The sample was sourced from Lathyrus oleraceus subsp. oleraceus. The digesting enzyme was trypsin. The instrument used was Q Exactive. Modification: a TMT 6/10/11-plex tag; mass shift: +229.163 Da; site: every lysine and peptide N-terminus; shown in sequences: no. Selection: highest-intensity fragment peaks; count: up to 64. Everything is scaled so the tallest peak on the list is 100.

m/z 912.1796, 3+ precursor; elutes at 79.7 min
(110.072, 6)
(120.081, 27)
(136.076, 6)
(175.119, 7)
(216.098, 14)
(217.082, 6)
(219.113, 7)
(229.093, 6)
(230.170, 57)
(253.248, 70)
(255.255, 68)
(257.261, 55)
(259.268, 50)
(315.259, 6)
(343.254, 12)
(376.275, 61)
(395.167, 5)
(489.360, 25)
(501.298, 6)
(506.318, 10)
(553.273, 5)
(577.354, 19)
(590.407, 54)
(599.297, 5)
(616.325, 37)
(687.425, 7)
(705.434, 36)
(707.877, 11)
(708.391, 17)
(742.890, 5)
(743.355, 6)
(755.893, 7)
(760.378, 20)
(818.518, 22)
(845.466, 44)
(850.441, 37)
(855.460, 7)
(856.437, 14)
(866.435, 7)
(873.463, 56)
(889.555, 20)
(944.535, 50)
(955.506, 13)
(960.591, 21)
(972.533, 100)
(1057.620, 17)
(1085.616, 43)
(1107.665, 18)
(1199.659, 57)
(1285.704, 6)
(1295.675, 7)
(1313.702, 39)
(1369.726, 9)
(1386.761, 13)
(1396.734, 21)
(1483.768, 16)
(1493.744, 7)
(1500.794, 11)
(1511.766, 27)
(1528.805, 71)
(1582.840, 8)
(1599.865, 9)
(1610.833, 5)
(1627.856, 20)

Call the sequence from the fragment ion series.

The precursor is at m/z 912.1796, its charge is 3+, and its neutral mass is 2733.517 Da.

Start at 19.018 (water plus a proton) and follow the y series from the C-terminus:
y1 376.275: +357.257 = K(+229.16)
y2 489.360: +113.085 = L/I
y3 590.407: +101.047 = T
y4 705.434: +115.027 = D
y5 818.518: +113.084 = L/I
y6 889.555: +71.037 = A
y7 960.591: +71.036 = A
y8 1107.665: +147.074 = F
Whole peptide (MH+) minus the last y ion: 1626.86 = a stretch that the mass alone does not identify

b fragments, read from the N-terminus, starting with one proton (1.007):
b2 501.298: +500.291 = a gap (could be D + R, after taking off the terminal +229.16, in either order)
b3 616.325: +115.027 = D
b5 760.378: +144.053 = a gap (could be G + S, in either order)
b6 873.463: +113.085 = L/I
b7 972.533: +99.070 = V
b8 1085.616: +113.083 = L/I
b9 1199.659: +114.043 = N
b10 1313.702: +114.043 = N
b 1627.856: +314.154 = a gap (could be Q + W, in either order)

These steps get as far as <gap 500.291>D<gap 144.053>LVLNN<gap 314.154>FAALDTLK, leaving the gaps open. Each L may be isoleucine.

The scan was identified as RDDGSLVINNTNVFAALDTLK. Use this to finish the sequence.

Gap 500.291 -> [+229.1629]-RD (500.291)
Gap 144.053 -> GS (144.053)
Gap 314.154 -> TNV (314.159)
Peptide mass: 2733.507 Da (calculated).

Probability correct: 0.99
Peak annotations: [(120.081, "imm(F)"), (216.098, "internal NT"), (217.082, "internal DT"), (219.113, "internal FA"), (229.093, "internal NN"), (230.170, "whole tag"), (376.275, "y1"), (489.360, "y2"), (501.298, "b2"), (590.407, "y3"), (599.297, "b3-17"), (616.325, "b3"), (687.425, "y4-18"), (705.434, "y4"), (707.877, "b11^2"), (743.355, "b5-17"), (755.893, "b12-18^2"), (760.378, "b5"), (818.518, "y5"), (845.466, "a6"), (855.460, "b6-18"), (856.437, "b6-17"), (873.463, "b6"), (889.555, "y6"), (944.535, "a7"), (955.506, "b7-17"), (960.591, "y7"), (972.533, "b7"), (1057.620, "a8"), (1085.616, "b8"), (1107.665, "y8"), (1199.659, "b9"), (1285.704, "a10"), (1313.702, "b10"), (1396.734, "b11-18"), (1511.766, "b12-17"), (1599.865, "a13"), (1610.833, "b13-17"), (1627.856, "b13")]